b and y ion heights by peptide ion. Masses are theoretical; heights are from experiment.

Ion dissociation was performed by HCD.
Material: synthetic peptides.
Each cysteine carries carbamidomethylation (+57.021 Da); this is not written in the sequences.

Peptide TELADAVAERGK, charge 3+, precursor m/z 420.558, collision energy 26
147.113 2 y1
180.621 2 y3²⁺
204.134 2 y2
231.098 100 b2
245.143 1 y4²⁺
280.661 10 y5²⁺
330.195 8 y6²⁺
344.182 6 b3
360.235 5 y3
365.714 19 y7²⁺
415.219 2 b4
423.227 26 y8²⁺
458.746 48 y9²⁺
489.278 8 y4
515.288 98 y10²⁺
530.246 2 b5
557.280 1 b11²⁺
560.315 35 y5
579.809 16 y11²⁺
601.283 2 b6
659.383 10 y6
700.351 1 b7
730.421 6 y7
845.448 11 y8
916.485 5 y9

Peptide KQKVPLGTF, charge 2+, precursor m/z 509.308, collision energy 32
166.086 95 y1
257.161 15 b2
267.134 57 y2
324.155 9 y3
385.256 11 b3
426.769 19 b8²⁺
484.324 25 b4
534.292 100 y5
633.361 11 y6
694.461 15 b6
751.482 21 b7
761.456 23 y7
852.530 15 b8
889.514 13 y8

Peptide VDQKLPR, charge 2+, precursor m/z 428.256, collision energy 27
175.119 6 y1
215.103 20 b2
257.179 2 y4²⁺
272.172 52 y2
321.208 60 y5²⁺
343.161 14 b3
378.722 100 y6²⁺
385.256 53 y3
471.256 4 b4
513.351 60 y4
584.340 10 b5
641.409 40 y5
681.393 1 b6
756.436 25 y6

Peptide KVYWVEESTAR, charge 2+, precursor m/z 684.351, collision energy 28
175.119 5 y1
228.171 23 b2
246.156 1 y2
347.204 2 y3
391.234 17 b3
434.236 11 y4
489.238 2 y8²⁺
563.278 15 y5
570.770 4 y9²⁺
577.313 10 b4
620.304 1 y10²⁺
692.321 46 y6
791.389 57 y7
805.424 4 b6
934.467 3 b7
977.469 60 y8
1021.499 1 b8
1122.547 1 b9
1140.532 100 y9
1193.584 1 b10
1239.600 24 y10

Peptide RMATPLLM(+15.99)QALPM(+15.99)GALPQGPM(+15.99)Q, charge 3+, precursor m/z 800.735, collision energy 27
147.076 85 y1
294.112 5 y2
391.165 32 y3
392.231 8 b7²⁺
448.186 40 y4
460.234 21 b4
465.749 21 b8²⁺
529.778 35 b9²⁺
557.286 7 b5
565.296 96 b10²⁺
621.839 12 b11²⁺
670.365 26 b12²⁺
670.370 26 b6
673.297 100 y6
772.393 8 b14²⁺
783.455 40 b7
786.381 22 y7
807.912 16 b15²⁺
864.454 8 b16²⁺
930.490 19 b8
1005.520 8 b19²⁺
1058.549 9 b9
1129.586 26 b10
1158.528 61 y11
1242.670 75 b11
1727.901 7 b16

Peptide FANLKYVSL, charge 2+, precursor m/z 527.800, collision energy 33
132.102 61 y1
219.113 57 b2
219.134 100 y2
318.202 2 y3
333.156 49 b3
369.203 1 b6²⁺
418.737 1 b7²⁺
418.747 1 y7²⁺
446.240 20 b4
462.253 1 b8²⁺
481.266 3 y4
574.335 11 b5
609.361 33 y5
722.445 12 y6
737.398 35 b6
836.466 42 b7
836.488 42 y7
907.525 11 y8
923.499 8 b8